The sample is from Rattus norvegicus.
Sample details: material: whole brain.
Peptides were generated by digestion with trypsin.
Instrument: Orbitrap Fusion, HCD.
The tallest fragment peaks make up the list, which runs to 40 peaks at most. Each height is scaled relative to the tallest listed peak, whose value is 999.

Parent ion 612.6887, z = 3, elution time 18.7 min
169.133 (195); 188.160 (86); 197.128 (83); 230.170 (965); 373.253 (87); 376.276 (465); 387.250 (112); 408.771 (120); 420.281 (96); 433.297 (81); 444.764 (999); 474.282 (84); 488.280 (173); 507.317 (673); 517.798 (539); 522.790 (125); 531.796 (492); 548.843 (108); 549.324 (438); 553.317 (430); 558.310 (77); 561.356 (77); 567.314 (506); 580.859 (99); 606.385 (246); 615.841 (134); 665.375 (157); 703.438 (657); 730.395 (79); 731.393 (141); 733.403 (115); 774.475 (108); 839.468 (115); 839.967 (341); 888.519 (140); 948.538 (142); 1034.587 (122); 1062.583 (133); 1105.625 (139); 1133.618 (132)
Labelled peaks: 169.133: int PV-CO; 197.128: int PV; 230.170: cleaved tag; 376.276: y1; 387.250: b3 2+; 444.764: b4 2+; 488.280: b5 2+; 507.317: y2; 522.790: b6-H2O 2+; 531.796: b6 2+; 558.310: b7-H2O 2+; 567.314: b7 2+; 606.385: y3; 615.841: b8 2+; 665.375: b9 2+; 703.438: y4; 774.475: y5; 888.519: b4; 948.538: y7; 1034.587: a6; 1062.583: b6; 1105.625: a7; 1133.618: b7
Hits:
  [TMT6plex]-GK[TMT6plex]EDSSAPVMK[TMT6plex] 99%
Modifications: a TMT 6/10/11-plex tag on the N-terminus, a TMT 6/10/11-plex tag on K2 and a TMT 6/10/11-plex tag on K11
Error: +0.6 ppm
Share of listed intensity explained: 70%
Backbone bonds with an ion: 8 of 10
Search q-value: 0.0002
Precursor neutral mass: 1835.044 Da